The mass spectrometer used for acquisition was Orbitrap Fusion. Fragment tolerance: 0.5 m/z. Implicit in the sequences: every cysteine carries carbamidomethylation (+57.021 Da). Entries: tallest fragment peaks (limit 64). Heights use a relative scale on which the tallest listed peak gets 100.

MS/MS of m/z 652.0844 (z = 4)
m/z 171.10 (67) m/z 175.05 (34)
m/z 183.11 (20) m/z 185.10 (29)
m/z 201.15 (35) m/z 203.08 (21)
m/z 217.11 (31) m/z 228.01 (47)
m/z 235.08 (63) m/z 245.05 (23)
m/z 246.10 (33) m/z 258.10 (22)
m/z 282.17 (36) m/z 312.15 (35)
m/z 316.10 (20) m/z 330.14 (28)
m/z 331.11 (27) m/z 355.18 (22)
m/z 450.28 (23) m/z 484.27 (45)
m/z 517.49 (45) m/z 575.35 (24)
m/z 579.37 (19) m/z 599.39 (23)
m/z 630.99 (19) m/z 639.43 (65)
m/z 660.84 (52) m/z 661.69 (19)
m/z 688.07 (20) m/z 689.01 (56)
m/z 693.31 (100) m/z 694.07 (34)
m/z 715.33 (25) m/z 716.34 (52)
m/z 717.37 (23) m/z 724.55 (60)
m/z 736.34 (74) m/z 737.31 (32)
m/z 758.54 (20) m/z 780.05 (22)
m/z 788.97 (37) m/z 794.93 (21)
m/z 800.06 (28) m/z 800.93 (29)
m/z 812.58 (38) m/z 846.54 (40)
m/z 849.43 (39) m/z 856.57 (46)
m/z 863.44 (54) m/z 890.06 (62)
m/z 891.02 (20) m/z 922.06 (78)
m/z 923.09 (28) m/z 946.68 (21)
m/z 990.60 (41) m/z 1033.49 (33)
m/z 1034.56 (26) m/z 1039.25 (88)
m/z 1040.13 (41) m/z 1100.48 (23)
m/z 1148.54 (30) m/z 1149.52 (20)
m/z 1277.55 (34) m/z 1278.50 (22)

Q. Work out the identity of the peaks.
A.
| m/z | ion |
|---|---|
| 185.10 | y1 |
| 355.18 | y3 |
| 484.27 | y4 |
| 599.39 | y5 |
| 736.34 | y6 |
| 849.43 | y7 |
| 1100.48 | y9 |
| 800.06 | y13 2+ |
| 856.57 | y14 2+ |
| 922.06 | y15 2+ |
| 990.60 | y16 2+ |
| 660.84 | y16 3+ |
| 1039.25 | y17 2+ |
| 693.31 | y17 3+ |
| 812.58 | y21 3+ |
| 171.10 | b2 |
| 258.10 | b3 |
| 737.31 | y6 iso1 |

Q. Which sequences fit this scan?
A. AVSTGLPHMIQELQNHIHDEGLR[+10.0083] - 0.99

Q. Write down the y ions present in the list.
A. y1, y3, y4, y5, y6, y7, y9, y13, y14, y15, y16, y17 and y21.

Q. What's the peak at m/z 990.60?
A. The peak at m/z 990.60 is the ion y16 2+, which here means the last 16 residues (HMIQELQNHIHDEGLR), charge 2+.

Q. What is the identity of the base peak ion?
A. m/z: 693.31 | Ion: y17 3+ | Description: the last 17 residues (PHMIQELQNHIHDEGLR), charge 3+